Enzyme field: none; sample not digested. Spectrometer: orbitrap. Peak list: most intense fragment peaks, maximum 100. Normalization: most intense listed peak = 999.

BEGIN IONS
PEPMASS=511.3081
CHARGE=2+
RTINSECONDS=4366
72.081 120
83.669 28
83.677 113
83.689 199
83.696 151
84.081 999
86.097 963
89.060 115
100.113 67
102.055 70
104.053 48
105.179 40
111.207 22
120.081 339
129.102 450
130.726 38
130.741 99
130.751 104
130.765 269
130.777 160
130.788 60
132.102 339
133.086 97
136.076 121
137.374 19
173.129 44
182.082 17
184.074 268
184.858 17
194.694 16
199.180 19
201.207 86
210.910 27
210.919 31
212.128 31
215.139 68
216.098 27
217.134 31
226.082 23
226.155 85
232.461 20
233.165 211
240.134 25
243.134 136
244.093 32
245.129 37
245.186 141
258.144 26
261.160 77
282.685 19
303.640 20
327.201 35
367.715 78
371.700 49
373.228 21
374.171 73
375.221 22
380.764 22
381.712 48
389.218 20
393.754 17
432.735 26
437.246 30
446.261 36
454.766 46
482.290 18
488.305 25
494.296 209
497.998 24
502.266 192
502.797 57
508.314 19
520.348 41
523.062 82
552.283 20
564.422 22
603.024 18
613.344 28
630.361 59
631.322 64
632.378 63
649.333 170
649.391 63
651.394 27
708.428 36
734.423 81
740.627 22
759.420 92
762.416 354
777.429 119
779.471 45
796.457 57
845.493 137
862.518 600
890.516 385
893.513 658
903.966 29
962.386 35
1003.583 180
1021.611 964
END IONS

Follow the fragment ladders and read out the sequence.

The precursor's neutral mass is 1020.602 Da, given m/z 511.3081 and charge 2+.

Series: y; read from: C-terminus; start: water plus a proton (19.018):
y1 132.102: +113.084 = L/I
y2 245.186: +113.084 = L/I
y4 520.348: +275.162 = maybe F + K; order not shown
y5 649.391: +129.043 = E
y6 796.457: +147.066 = F
y7 893.513: +97.056 = P
Taking the last y ion from MH+ leaves 128.10 = K

b ladder as read from the N-terminus, with a proton (1.007) as the base:
b2 226.155: +225.148 = maybe K + P; order not shown
b3 373.228: +147.073 = F
b4 502.266: +129.038 = E
b5 630.361: +128.095 = K
b6 777.429: +147.068 = F
b7 890.516: +113.087 = L/I
Step from the final b ion to the whole peptide (MH+ - H2O): 113.08 = L/I

Record: peptide KPFEKFLL, matched; mass 1020.601 Da, calculated. Caveat: nothing in these steps tells L from I.

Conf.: very high, 99%
Ions assigned:
84.081 immonium K-NH3
86.097 immonium L/I
102.055 immonium E
120.081 immonium F
132.102 y1
226.155 b2
245.186 y2
373.228 b3
374.171 internal PFE
389.218 b6 2+
437.246 b7-NH3 2+
502.266 b4
502.797 precursor-NH3 2+
520.348 y4
552.283 internal FEKF
630.361 b5
649.333 internal PFEKF
649.391 y5
759.420 b6-H2O
762.416 internal PFEKFL
777.429 b6
796.457 y6
862.518 a7
890.516 b7
893.513 y7
1021.611 precursor